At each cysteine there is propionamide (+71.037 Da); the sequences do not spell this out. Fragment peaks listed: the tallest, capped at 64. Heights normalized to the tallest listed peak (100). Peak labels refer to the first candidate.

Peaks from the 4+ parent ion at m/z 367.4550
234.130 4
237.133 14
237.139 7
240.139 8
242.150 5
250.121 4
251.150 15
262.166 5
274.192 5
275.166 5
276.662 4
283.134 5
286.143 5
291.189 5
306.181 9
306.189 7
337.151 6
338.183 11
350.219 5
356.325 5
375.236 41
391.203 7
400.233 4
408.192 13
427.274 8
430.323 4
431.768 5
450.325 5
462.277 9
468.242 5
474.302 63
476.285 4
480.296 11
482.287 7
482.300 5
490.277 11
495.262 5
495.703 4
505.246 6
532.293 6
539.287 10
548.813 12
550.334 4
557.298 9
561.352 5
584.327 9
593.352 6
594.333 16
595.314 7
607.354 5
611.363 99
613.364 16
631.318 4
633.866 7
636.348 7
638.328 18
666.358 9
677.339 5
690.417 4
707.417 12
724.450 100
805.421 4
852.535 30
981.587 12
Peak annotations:
| m/z | ion |
|---|---|
| 274.192 | y2 |
| 375.236 | y3 |
| 474.302 | y4 |
| 611.363 | y5 |
| 306.181 | y5++ |
| 724.450 | y6 |
| 242.150 | y6+++ |
| 852.535 | y7 |
| 981.587 | y8 |
| 548.813 | y9++ |
| 584.327 | y10++ |
| 633.866 | y11++ |
| 593.352 | y5-H2O |
| 594.333 | y5-NH3 |
| 707.417 | y6-NH3 |
| 482.287 | y8-H2O++ |
| 638.328 | b12-NH3++ |
| 251.150 | LH internal |
| 286.143 | VAD internal |
| 338.183 | HVT internal |
| 350.219 | LHV internal |
Call: AEVADEKLHVTVR (prob. 99%)
Elemental formula: C63H107N19O21 | Calculated monoisotopic mass: 1465.7889 Da | Error: +1.4 ppm | Intensity explained: 64% | Backbone bonds with an ion: 10 of 12 | Protein's organism: Homo sapiens | Residues the ladder does not order: A1-E2, V12-R13

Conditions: organism=Homo sapiens. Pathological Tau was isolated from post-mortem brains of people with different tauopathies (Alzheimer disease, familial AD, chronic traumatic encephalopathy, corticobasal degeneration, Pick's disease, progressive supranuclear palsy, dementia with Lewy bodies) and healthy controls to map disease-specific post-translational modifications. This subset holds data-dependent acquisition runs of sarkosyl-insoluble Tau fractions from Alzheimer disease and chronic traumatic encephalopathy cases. Sample details: material: cerebral cortex; clinical group: Alzheimer disease; extract: sarkosyl-insoluble fraction. Cleavage enzyme: trypsin. These spectra were measured on timsTOF Pro.